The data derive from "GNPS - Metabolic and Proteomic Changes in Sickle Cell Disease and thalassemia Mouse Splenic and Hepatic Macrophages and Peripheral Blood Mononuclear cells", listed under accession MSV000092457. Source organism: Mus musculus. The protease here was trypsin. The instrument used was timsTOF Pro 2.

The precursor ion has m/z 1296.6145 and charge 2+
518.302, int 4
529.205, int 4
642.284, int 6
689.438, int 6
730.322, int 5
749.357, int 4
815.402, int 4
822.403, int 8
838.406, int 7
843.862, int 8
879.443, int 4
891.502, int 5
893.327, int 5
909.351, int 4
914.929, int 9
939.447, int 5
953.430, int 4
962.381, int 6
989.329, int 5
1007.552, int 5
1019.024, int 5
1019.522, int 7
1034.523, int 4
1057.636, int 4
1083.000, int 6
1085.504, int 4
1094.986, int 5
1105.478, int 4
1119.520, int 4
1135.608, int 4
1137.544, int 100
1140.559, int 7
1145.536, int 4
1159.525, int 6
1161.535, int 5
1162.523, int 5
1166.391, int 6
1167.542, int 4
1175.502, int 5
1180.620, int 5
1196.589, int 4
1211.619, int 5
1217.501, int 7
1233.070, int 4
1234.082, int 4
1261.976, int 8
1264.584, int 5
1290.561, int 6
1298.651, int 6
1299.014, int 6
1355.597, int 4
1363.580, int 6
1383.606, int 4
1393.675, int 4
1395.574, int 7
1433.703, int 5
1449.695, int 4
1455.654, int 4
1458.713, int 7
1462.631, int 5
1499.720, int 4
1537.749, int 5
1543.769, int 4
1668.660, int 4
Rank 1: VLHYGDLEESPQGEVPHDSLQDK
Confidence in the match: 60%
Could also be: anything else (confidence 40%)
Neutral mass: 2591.214 Da
Fragment matches:
mz,ion
939.447,y8
1167.542,y10
1449.695,y13